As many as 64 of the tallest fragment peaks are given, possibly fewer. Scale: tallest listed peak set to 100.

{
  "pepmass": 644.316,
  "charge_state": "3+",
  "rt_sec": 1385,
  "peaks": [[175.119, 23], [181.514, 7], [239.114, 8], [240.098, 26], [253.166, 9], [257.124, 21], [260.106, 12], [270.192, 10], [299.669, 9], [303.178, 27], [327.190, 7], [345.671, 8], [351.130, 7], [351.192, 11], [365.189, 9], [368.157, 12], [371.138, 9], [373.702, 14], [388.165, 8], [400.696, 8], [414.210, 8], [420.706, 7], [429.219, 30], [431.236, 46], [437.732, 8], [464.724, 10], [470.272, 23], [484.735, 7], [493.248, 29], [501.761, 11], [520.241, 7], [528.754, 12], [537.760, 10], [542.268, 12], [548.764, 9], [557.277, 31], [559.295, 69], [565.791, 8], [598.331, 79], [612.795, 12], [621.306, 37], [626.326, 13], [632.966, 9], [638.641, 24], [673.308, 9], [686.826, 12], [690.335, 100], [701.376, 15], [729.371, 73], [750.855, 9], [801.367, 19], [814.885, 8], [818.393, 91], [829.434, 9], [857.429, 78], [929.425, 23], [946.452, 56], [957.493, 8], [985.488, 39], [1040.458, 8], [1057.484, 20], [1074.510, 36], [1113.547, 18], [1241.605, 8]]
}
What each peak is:
ion	m/z
y5	690.335
y6	818.393
b5	598.331
b7	857.429
b6	729.371
y4	559.295
y7	946.452
y3	431.236
b8	985.488
b10^2	621.306
y8	1074.510
b9^2	557.277
b7^2	429.219
b8^2	493.248
y2	303.178
prec-NH3^3	638.641
y7-NH3	929.425
y1	175.119
b4	470.272
internal QQ	257.124
y8-NH3	1057.484
y6-NH3	801.367
b9	1113.547
a6	701.376
internal QM	260.106
b11^2	686.826
y4-NH3	542.268
b10-NH3^2	612.795
b2	270.192
y8^2	537.760
y5-NH3	673.308
b12^2	750.855
b6^2	365.189
b2-NH3	253.166
b5^2	299.669
a7	829.434
b9-NH3^2	548.764
a8	957.493
internal QMQ	388.165
b10	1241.605
y5^2	345.671
y3-NH3	414.210
b13^2	814.885
b8-NH3^2	484.735
b7-NH3^2	420.706
Proposed sequence: LRAEQMQQQQMQQQR (99%)
Modified residues: none
Elemental formula: C76H131N29O26S2
Monoisotopic mass: 1929.9261 Da
Matched intensity: 86%
Protein's organism: Chlamydomonas reinhardtii
Order not fixed by the main ion series: L1-R2, A3-E4

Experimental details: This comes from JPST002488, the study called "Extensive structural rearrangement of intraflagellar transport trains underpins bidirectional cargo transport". In terms of species, the sample is from Chlamydomonas reinhardtii. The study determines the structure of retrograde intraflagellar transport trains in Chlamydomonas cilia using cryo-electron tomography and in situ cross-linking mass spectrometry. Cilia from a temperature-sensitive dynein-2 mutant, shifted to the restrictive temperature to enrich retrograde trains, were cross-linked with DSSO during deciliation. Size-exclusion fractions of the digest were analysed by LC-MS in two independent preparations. Conditions of this sample: strain: CC-4422 (dhc1b-3, mt+); genotype: dhc1b-3 temperature-sensitive dynein-2 heavy chain mutant; material: cilia; treatment: 34 °C for 10 hours, in situ DSSO cross-linking; medium: Tris-acetate-phosphate (TAP); extract: DSSO cross-linked peptides, size exclusion chromatography fraction; fraction: SEC B12. Protease for the digest: trypsin. Data were collected on Orbitrap Eclipse.